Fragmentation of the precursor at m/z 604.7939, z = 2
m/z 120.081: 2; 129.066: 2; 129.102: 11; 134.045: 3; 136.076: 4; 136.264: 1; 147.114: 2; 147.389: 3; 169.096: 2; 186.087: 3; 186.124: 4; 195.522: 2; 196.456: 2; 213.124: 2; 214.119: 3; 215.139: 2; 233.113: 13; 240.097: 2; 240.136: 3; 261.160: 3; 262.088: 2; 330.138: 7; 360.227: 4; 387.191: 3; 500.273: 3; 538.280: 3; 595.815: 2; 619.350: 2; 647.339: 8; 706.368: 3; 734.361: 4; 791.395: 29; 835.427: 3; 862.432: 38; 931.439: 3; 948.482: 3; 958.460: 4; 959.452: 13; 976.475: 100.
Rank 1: KIEEFSGANVD [high]
Elemental formula: C52H81N13O20 | Precursor neutral mass: 1207.573 Da | Specificity: one end was not made by the enzyme | Order taken from the database: K1-E4, S6-G7
Fragment annotation: 120.081 = immonium F | 129.066 = int. GA | 134.045 = y1+ | 186.087 = int. AN | 186.124 = int. NV-CO | 214.119 = int. NV | 233.113 = y2+ | 387.191 = b7-H2O++ | 500.273 = b4+ | 538.280 = b10++ | 619.350 = a5+ | 647.339 = b5+ | 791.395 = b7+ | 862.432 = b8+ | 948.482 = a9+ | 958.460 = b9-H2O+ | 959.452 = b9-NH3+ | 976.475 = b9+

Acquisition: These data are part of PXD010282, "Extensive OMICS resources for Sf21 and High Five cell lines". Species listed for the study: Spodoptera frugiperda and Trichoplusia ni. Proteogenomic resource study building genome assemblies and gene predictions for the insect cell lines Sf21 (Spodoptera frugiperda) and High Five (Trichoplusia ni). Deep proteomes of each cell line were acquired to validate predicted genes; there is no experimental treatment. The sample: strain: High Five; material: cells; extract: tryptic peptides, high pH reversed-phase prefractionated; method: MaxQuant Andromeda peak list, HCD FTMS. For digestion, trypsin was used. Fragments with a clear isotope pattern were recalculated as singly charged ions.